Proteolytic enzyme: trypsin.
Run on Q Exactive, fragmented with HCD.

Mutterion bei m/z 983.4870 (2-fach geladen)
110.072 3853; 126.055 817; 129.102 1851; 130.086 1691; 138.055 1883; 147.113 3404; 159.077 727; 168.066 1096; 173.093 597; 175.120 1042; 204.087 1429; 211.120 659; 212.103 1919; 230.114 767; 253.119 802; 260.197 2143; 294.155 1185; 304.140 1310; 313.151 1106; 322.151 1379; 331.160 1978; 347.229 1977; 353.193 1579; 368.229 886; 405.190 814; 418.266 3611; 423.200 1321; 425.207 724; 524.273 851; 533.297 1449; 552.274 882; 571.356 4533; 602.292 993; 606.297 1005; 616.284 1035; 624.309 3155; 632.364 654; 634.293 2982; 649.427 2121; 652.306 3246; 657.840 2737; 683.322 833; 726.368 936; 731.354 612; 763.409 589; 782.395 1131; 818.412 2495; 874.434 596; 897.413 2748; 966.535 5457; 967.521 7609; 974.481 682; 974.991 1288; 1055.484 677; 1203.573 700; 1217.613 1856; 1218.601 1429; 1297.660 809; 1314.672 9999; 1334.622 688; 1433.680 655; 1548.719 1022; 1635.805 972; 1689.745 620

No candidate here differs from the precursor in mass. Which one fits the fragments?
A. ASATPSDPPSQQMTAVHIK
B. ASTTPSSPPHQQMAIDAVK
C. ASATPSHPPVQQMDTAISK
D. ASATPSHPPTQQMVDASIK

D, which is ASATPSHPPTQQMVDASIK. Per candidate, the matched b and y ions number 8 for A, 2 for B, 14 for C and 22 for D.

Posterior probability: 99%
Assigned peaks:
- y1, 147.113
- y2, 260.197
- y3, 347.229
- y4, 418.266
- y5, 533.297
- y6, 632.364
- y7, 763.409
- y11, 1217.613
- y12, 1314.672
- y12^2, 657.840
- y13^2, 726.368
- y15, 1635.805
- y15^2, 818.412
- b2, 159.077
- b3, 230.114
- b4, 331.160
- b7, 652.306
- b12, 1203.573
- b12^2, 602.292
- b13, 1334.622
- b14, 1433.680
- b15, 1548.719
- y1-H2O, 129.102
- y1-NH3, 130.086
- y8-NH3, 874.434
- y10-NH3^2, 552.274
- y12-NH3, 1297.660
- b3-H2O, 212.103
- b4-H2O, 313.151
- b7-H2O, 634.293
- b8-H2O, 731.354
- b17-NH3, 1689.745
- a7, 624.309
- precursor-H2O^2, 974.481
- precursor-NH3^2, 974.991
- internal AT, 173.093
- internal PSH-H2O, 304.140
- internal PSH, 322.151
- internal TPSH, 423.200
- internal PPTQQM, 683.322
- imm. H, 110.072